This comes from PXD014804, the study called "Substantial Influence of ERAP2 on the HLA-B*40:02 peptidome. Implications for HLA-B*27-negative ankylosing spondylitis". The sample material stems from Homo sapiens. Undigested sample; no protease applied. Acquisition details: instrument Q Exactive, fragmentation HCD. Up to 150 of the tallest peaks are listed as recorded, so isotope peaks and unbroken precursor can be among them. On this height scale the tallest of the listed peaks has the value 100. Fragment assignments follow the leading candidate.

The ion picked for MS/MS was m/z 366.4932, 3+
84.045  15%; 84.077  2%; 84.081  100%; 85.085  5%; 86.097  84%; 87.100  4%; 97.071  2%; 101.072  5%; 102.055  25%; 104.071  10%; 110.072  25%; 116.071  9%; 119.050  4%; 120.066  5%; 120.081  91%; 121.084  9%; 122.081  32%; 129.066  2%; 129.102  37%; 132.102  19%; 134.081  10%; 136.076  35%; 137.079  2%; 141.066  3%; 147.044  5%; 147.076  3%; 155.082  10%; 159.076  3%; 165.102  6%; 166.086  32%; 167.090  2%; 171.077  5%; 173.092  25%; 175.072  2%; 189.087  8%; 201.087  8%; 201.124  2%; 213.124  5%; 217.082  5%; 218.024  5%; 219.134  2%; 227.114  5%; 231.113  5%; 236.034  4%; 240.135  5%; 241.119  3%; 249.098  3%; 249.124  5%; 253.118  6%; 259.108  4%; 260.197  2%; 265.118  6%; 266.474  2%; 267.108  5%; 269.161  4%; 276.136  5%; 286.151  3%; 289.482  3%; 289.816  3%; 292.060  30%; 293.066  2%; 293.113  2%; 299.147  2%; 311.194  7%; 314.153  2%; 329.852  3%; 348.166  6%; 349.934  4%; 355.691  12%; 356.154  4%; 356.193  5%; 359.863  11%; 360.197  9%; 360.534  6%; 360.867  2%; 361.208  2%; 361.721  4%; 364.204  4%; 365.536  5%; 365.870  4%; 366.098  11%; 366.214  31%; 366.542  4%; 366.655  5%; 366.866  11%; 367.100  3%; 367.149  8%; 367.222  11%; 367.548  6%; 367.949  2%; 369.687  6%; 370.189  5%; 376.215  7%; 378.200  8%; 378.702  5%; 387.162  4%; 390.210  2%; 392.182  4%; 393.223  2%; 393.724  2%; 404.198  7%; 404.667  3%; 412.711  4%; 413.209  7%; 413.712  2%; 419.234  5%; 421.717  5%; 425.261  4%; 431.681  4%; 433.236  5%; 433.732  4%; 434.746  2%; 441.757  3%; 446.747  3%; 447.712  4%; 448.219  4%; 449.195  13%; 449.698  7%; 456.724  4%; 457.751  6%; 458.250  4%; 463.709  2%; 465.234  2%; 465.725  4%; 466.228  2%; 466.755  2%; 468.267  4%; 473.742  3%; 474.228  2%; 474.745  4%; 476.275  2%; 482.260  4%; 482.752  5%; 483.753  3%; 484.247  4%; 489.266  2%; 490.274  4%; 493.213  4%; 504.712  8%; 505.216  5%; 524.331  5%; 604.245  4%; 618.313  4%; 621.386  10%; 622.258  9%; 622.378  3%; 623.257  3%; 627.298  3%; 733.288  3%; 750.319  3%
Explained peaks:
227.114 y2
356.154 y3
493.213 y4
622.258 y5
750.319 y6
449.195 y7^2
201.087 b2
504.712 b8^2
604.245 y5-18
733.288 y6-17
173.092 a2
84.045 imm E-18
101.072 imm Q
102.055 imm E
110.072 imm H
120.081 imm F
121.084 imm F+i
449.698 y7^2+i
505.216 b8^2+i
623.257 y5+i
Interpretation: AEFQEHEHA (confidence 0.99)
Modifications: none | Formula: C47H64N14O17 | Matched intensity: 22% | Cleavages seen: 7 of 8 | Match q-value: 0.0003 | Protein: RNA-binding protein 28 (RBM28, Q9NW13) | Location: 545-553 | Organism: Homo sapiens | Precursor neutral mass: 1096.458 Da | Residues the ladder does not order: A1-E2